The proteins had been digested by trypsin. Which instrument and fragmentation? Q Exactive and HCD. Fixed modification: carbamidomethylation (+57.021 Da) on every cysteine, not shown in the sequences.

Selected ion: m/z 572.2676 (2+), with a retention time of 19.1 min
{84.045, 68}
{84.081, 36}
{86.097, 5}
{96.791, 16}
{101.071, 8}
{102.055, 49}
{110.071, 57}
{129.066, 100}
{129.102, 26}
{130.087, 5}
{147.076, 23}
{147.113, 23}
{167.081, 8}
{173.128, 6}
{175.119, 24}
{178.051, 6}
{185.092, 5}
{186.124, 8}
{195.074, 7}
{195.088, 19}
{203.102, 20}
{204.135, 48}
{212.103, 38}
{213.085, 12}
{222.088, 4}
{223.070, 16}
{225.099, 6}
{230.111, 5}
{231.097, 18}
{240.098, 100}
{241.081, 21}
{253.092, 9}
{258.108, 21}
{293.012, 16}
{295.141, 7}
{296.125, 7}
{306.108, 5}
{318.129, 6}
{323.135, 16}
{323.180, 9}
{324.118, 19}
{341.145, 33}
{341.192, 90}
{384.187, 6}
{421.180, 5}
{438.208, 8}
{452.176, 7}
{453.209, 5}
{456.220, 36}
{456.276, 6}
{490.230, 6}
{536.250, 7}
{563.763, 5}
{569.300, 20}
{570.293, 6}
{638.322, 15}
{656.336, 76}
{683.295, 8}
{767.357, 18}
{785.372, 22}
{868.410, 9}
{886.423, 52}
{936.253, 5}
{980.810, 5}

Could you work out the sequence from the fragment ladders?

Precursor (2+) at m/z 572.2676: neutral mass 1142.521 Da.

y ladder, read from the C-terminal end, beginning with water plus a proton (19.018):
y1 147.113: +128.095 = K
y2 204.135: +57.022 = G
y3 341.192: +137.057 = H
y4 456.220: +115.028 = D
y5 569.300: +113.080 = L/I
y6 656.336: +87.036 = S
y7 785.372: +129.036 = E
y8 886.423: +101.051 = T
From the last y ion up to MH+: 257.10 = a gap that may be A + W, or E + Q (this step gives no order)

Putting the steps together: (257.10 Da)TESLDHGK. This is not a full sequence. Any L could be I.

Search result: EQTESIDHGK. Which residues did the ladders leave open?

EQ accounts for the 257.10 gap (calc. 257.101).
Whole peptide: calculated 1142.520 Da, measured 1142.521.

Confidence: secure, 99%
Marked peaks: y1 at 147.113; y2 at 204.135; y3 at 341.192; y4 at 456.220; y5 at 569.300; y6 at 656.336; y7 at 785.372; y8 at 886.423; b2 at 258.108; y1-H2O at 129.102; y1-NH3 at 130.087; y2-H2O at 186.124; y3-H2O at 323.180; y4-H2O at 438.208; y6-H2O at 638.322; y7-H2O(2+) at 384.187; y8-H2O at 868.410; b2-H2O at 240.098; b2-NH3 at 241.081; b3-H2O at 341.145; a1 at 102.055; a2 at 230.111; internal HG at 195.088; internal TE-CO at 203.102; internal TE-H2O at 213.085; internal DH-CO at 225.099; internal TE at 231.097; internal DH at 253.092; internal TES at 318.129; internal SIDH at 453.209; imm. E-H2O at 84.045; imm. K-NH3 at 84.081; imm. L/I at 86.097; imm. Q at 101.071; imm. H at 110.071